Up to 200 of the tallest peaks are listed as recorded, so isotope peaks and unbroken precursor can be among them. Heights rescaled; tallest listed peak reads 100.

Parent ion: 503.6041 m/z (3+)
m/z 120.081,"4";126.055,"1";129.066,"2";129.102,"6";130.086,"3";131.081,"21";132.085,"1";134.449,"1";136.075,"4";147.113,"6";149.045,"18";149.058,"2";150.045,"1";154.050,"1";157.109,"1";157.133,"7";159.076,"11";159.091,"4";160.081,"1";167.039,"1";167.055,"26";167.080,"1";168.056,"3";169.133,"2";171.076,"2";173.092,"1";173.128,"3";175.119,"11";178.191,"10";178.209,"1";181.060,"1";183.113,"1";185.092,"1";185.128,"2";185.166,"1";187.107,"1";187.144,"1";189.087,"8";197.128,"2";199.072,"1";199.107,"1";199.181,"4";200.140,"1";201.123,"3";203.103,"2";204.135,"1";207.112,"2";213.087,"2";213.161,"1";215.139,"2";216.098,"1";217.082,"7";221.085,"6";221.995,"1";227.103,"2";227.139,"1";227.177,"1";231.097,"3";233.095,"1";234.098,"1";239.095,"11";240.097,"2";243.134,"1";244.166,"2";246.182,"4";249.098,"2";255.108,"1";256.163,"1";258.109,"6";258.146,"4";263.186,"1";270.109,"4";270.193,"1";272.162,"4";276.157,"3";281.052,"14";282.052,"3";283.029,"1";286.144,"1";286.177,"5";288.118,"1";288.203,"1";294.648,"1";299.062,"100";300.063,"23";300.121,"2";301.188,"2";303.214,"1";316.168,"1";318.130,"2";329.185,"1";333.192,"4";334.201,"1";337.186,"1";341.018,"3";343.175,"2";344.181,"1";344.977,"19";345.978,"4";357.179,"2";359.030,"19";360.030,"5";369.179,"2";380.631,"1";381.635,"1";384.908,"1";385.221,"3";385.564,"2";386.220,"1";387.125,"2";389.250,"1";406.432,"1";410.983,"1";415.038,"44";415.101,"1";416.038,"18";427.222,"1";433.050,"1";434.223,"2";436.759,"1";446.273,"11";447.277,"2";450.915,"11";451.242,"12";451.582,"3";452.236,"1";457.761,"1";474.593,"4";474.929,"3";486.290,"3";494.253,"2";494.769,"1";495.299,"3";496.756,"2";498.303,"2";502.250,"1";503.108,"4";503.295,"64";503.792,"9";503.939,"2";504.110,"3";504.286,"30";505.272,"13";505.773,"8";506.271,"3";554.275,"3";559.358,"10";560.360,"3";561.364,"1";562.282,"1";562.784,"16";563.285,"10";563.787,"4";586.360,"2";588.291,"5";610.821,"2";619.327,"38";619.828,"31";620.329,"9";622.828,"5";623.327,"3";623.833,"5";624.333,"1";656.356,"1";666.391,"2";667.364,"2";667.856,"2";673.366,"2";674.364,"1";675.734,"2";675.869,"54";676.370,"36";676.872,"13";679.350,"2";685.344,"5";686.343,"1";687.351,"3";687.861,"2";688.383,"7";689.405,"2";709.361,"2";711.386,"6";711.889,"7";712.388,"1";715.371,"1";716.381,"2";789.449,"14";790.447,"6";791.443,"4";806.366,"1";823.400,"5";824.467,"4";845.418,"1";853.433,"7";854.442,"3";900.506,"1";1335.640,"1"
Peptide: SALIDRPAPHFER (0.99)
Modified residues: none | Monoisotopic mass: 1507.7896 Da | Mass error: +0.6 ppm | Matched intensity: 32% | From protein: Protein 4.1 (EPB41, P11171) | Peptide ends: one end was not made by the enzyme | Stretches of unproven order: P7-A8, H10-E12
Explained peaks: 675.87 y11^2; 619.33 y10^2; 676.37 y11^2 iso1; 619.83 y10^2 iso1; 131.08 a2; 562.78 y9^2; 676.87 y11^2 iso2; 505.27 y8^2; 175.12 y1; 159.08 b2; 450.92 y11^3; 563.29 y9^2 iso1; 620.33 y10^2 iso2; 505.77 y8^2 iso1; 853.43 y7; 711.89 y12^2 iso1; 711.39 y12^2; 685.34 y5; 588.29 y4; 272.16 b3; 120.08 imm F; 474.59 y12^3; 563.79 y9^2 iso2; 824.47 b8; 474.93 y12^3 iso1; 554.28 y9-NH3^2; 854.44 y7 iso1; 385.22 int. IDR; 506.27 y8^2 iso2; 244.17 a3; 343.18 y5^2; 496.76 y8-NH3^2; 498.30 int. LIDR; 712.39 y12^2 iso2; 686.34 y5 iso1; 427.22 y7^2; 294.65 y4^2; 160.08 b2 iso1; 157.11 y1-H2O; 132.09 a2 iso1

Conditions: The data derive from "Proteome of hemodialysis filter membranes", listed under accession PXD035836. The material is from Homo sapiens. Proteins adsorbed to used hemodialysis filter membranes from end-stage renal disease patients were eluted with a chaotropic buffer and characterised by shotgun proteomics to define a core membrane-bound proteome. The design covers inter-patient variability (one dialyzer per patient, helixone versus standard polysulfone membranes) and intra-patient stability (four dialyzers of one patient over 10 days). Conditions of this sample: material: hemodialysis membrane eluate; clinical group: end stage renal disease; treatment: hemodialysis; extract: chaotropic buffer elution; method: Orbitrap Fusion Lumos. Protease: trypsin. Fragment ions were generated by HCD.